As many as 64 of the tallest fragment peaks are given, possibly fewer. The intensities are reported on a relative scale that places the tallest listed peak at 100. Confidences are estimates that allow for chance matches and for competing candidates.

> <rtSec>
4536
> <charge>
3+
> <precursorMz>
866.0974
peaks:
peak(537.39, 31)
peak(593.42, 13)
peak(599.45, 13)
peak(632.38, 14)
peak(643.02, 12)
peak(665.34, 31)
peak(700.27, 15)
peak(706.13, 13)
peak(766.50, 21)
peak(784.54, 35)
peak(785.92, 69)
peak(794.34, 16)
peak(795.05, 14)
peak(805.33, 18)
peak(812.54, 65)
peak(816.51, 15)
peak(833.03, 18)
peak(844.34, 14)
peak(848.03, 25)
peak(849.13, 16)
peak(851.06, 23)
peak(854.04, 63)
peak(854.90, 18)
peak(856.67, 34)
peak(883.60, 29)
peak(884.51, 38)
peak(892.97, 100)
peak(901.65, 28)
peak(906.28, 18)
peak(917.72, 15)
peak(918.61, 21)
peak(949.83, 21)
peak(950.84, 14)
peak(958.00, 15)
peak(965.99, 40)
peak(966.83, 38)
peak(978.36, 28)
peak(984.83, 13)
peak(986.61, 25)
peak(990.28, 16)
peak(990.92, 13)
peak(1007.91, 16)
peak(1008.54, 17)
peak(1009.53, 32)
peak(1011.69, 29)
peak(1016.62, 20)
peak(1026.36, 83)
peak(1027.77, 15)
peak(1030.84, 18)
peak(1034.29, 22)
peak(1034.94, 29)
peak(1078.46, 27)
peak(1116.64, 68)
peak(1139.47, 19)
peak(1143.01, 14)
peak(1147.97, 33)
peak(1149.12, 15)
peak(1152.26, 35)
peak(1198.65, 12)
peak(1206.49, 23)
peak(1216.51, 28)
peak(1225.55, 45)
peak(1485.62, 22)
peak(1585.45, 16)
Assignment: MEPILNSQLPEFSVQAFQN[Deamidated]GAFK (0.85) / another sequence or form (0.15)
PTMs: deamidation on N19 | Formula: C118H178N28O36S | Theoretical neutral mass: 2595.2679 Da | Precursor mass error: +0.9 ppm | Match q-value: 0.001 | Source protein: Alkyl hydroperoxide reductase C (BT_2812, Q8A3Z2) | Location: 1-23 | Taxon: Bacteroides thetaiotaomicron | Neutral mass: 2595.270 Da | Order not fixed by the main ion series: M1-L9, P10-F12, S13-V14, N19-G20
Fragment matches:
  537.39 y5
  665.34 y6
  812.54 y7
  883.60 y8
  1011.69 y9
  599.45 y11++
  785.92 y14++
  892.97 b16++
  1030.84 b18++
  1116.64 b20++
  1152.26 b21++
  1225.55 b22++
  1008.54 b9-H2O
  784.54 b14-H2O++

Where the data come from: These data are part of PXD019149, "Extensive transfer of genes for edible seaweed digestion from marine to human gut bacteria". The sample was taken from Bacteroides thetaiotaomicron. The sample: strain: 3731. The digestion used trypsin. Acquisition details: instrument LTQ Orbitrap Classic, fragmentation CID. Fragment masses are of low resolution, good to about 0.5 m/z.